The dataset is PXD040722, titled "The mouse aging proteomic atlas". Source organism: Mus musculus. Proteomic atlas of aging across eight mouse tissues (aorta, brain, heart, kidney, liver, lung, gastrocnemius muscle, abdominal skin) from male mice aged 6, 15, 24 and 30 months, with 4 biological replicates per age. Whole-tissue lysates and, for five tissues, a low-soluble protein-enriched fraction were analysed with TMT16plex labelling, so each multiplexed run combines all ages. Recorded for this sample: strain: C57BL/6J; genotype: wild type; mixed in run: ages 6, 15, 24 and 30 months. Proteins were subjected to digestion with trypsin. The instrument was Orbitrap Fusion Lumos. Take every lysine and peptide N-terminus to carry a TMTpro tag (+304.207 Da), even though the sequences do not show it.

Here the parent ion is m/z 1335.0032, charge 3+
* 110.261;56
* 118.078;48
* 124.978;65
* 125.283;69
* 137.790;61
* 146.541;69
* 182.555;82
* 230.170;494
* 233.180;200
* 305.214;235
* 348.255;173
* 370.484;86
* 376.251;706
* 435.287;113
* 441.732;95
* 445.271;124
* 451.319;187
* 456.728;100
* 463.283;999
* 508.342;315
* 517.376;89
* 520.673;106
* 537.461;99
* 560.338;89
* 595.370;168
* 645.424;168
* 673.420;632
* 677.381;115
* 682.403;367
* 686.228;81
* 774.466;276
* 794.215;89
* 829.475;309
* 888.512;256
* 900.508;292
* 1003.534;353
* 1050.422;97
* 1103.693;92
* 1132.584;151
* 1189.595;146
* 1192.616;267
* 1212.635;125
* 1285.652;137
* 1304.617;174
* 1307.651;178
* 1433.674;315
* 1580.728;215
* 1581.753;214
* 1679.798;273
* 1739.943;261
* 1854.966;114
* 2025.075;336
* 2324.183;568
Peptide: ASPITNDGEDEFVPSDGLDKDEYAFSSGK - high
Mods: only the fixed ones
Molecular formula: C157[13C]21H271N35[15N]6O62
Precursor mass error: +0.9 ppm
Source protein: DNA topoisomerase 2-beta (Top2b, Q64511)
Taxon: Mus musculus
Stretches of unproven order: G8-E9, P14-D16, G17-L18, E22-Y23
Matched peaks:
- 451.319: y1
- 508.342: y2
- 595.370: y3
- 682.403: y4
- 829.475: y5
- 900.508: y6
- 1192.616: y8
- 1307.651: y9
- 1739.943: y10
- 1854.966: y11
- 2025.075: y13
- 2324.183: y16
- 1285.652: y18^2
- 376.251: b1
- 463.283: b2
- 560.338: b3
- 673.420: b4
- 774.466: b5
- 888.512: b6
- 1003.534: b7
- 1189.595: b9
- 1304.617: b10
- 1433.674: b11
- 1580.728: b12
- 1679.798: b13
- 445.271: b2-18
- 348.255: a1
- 435.287: a2
- 645.424: a4
- 677.381: int KDE
- 305.214: whole tag